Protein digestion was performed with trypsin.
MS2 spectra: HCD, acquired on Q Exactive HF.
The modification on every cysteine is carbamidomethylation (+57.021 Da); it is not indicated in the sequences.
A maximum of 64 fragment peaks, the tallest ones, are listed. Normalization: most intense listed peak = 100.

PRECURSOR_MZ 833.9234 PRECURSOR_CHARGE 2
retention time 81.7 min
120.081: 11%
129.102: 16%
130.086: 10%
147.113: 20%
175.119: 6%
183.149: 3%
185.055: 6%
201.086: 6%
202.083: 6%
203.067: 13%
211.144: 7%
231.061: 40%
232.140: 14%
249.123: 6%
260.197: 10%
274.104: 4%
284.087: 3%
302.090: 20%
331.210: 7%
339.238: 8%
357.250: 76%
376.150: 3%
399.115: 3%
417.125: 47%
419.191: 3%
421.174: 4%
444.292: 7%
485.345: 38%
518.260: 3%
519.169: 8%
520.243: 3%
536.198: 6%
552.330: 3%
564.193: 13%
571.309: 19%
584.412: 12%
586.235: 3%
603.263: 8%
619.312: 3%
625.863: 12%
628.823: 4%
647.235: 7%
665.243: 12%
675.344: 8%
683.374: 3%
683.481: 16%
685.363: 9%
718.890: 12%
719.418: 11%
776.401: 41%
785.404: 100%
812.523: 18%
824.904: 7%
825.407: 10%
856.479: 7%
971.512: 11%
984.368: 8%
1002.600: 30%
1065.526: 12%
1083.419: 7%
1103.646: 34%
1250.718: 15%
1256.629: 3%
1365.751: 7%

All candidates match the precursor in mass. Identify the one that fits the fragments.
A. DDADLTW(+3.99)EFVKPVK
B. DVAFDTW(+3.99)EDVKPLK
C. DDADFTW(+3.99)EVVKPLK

Option C.

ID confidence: 0.90
Peak labels:
mz,ion
357.250,y3
417.125,b4
776.401,y13++
231.061,b2
485.345,y4
1103.646,y9
1002.600,y8
147.113,y1
812.523,y7
129.102,y1-H2O
683.481,y6
1250.718,y10
564.193,b5
203.067,a2
584.412,y5
718.890,y12++
665.243,b6
625.863,y10++
120.081,imm(F)
825.407,precursor-NH3++
130.086,y1-NH3
260.197,y2
339.238,y3-H2O
984.368,b8
1083.419,b9
1365.751,y11
647.235,b6-H2O
211.144,int. PL
536.198,a5
249.123,int. FT
274.104,a3
421.174,int. TW(+3.99)E
552.330,y9++
520.243,int. TW(+3.99)EV
518.260,int. W(+3.99)EVV
183.149,int. PL-CO
683.374,y11++
399.115,b4-H2O
284.087,b3-H2O
419.191,int. W(+3.99)EV